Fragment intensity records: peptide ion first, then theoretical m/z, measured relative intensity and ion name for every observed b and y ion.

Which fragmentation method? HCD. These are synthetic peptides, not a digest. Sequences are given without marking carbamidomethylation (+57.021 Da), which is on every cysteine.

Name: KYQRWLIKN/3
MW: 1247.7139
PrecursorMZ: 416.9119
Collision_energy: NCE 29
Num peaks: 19
133.061 81 y1
261.156 31 y2
288.666 4 b4²⁺
292.166 1 b2
374.240 7 y3
381.706 2 b5²⁺
415.256 3 y6²⁺
438.248 23 b6²⁺
479.285 28 y7²⁺
487.324 2 y4
494.790 33 b7²⁺
558.837 19 b8²⁺
560.817 100 y8²⁺
576.325 2 b4
673.403 2 y5
762.405 2 b5
829.504 2 y6
875.489 11 b6
988.573 28 b7

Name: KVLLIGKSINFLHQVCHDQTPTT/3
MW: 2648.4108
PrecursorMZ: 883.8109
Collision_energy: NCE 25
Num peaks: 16
120.066 5 y1
318.166 100 y3
341.255 7 b3
419.214 16 y4
454.339 8 b4
567.423 19 b5
662.291 5 y11²⁺
662.299 5 y6
732.458 10 b13²⁺
846.022 7 b15²⁺
994.567 8 b17²⁺
1042.005 15 y18²⁺
1052.080 16 b18²⁺
1098.547 16 y19²⁺
1116.109 28 b19²⁺
1166.633 61 b20²⁺

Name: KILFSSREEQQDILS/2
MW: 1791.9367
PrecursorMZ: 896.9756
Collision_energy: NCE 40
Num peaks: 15
106.050 8 y1
219.134 76 y2
242.186 100 b2
355.270 77 b3
502.339 19 b4
609.828 19 b10²⁺
673.857 14 b11²⁺
731.370 95 b12²⁺
832.504 21 b7
1204.580 35 y10
1218.648 43 b10
1291.612 30 y11
1438.681 28 y12
1461.733 85 b12
1551.765 22 y13

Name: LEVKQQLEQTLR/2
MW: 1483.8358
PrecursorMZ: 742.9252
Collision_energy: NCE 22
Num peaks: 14
243.134 6 b2
342.202 5 b3
389.251 5 y3
470.297 5 b4
517.309 7 y4
572.328 26 y9²⁺
598.356 8 b5
621.862 100 y10²⁺
646.352 7 y5
726.414 6 b6
759.436 5 y6
887.495 17 y7
968.541 6 b8
1015.553 34 y8

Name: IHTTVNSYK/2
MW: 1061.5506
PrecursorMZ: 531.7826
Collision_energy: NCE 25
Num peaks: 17
147.113 5 y1
251.150 64 b2
310.176 1 y2
352.198 7 b3
377.198 1 b7²⁺
397.208 1 y3
453.246 1 b4
475.241 71 y8²⁺
511.251 3 y4
552.314 1 b5
610.320 2 y5
666.357 1 b6
711.367 13 y6
753.389 2 b7
812.415 100 y7
916.452 2 b8
949.474 2 y8

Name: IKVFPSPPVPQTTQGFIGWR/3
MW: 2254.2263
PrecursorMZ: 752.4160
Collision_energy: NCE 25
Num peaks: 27
175.119 11 y1
242.186 9 b2
341.255 5 b3
361.198 3 y2
385.234 13 b7²⁺
418.220 20 y3
432.230 4 y7²⁺
433.760 13 b8²⁺
482.754 3 y8²⁺
488.323 9 b4
531.304 11 y4
531.821 4 b10²⁺
595.850 4 b11²⁺
645.833 100 y11²⁺
672.408 12 b6
678.372 14 y5
735.394 57 y6
743.894 18 y13²⁺
792.420 21 y14²⁺
863.452 30 y7
884.462 7 y16²⁺
957.997 4 y17²⁺
964.500 19 y8
965.582 71 b9
1065.548 18 y9
1193.606 6 y10
1290.659 18 y11